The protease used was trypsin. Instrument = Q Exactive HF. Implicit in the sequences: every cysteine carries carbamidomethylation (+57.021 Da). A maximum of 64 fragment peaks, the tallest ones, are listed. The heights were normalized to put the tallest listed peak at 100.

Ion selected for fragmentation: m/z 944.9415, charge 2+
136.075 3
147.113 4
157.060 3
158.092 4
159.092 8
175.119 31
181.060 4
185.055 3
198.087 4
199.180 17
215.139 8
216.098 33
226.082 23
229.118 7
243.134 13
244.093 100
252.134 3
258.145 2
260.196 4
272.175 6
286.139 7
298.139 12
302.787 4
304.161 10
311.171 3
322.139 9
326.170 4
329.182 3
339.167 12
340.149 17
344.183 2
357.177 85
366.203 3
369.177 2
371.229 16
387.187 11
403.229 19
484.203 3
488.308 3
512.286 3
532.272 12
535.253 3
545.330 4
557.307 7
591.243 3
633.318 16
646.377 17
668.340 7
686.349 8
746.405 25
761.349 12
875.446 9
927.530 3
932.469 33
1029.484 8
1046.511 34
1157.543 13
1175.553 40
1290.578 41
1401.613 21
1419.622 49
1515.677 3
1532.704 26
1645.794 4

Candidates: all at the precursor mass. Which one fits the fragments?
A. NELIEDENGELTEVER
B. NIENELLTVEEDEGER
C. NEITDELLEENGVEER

Candidate A. Matches among the b and y ions: 16 for A, 4 for B and 7 for C.

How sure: 0.99
Marked peaks:
ion	m/z
y1-NH3	158.09
y1	175.12
internal-LT	215.14
a2	216.10
b2-H2O	226.08
internal-EV	229.12
internal-EL	243.13
b2	244.09
y2	304.16
internal-ELT-H2O	326.17
a3	329.18
b3-H2O	339.17
b3-NH3	340.15
internal-ELT	344.18
b3	357.18
y3	403.23
y4	532.27
y5	633.32
y6	746.41
y7	875.45
y8	932.47
y9-NH3	1029.48
y9	1046.51
y10-H2O	1157.54
y10	1175.55
y11	1290.58
y12-H2O	1401.61
y12	1419.62
y13-NH3	1515.68
y13	1532.70
y14	1645.79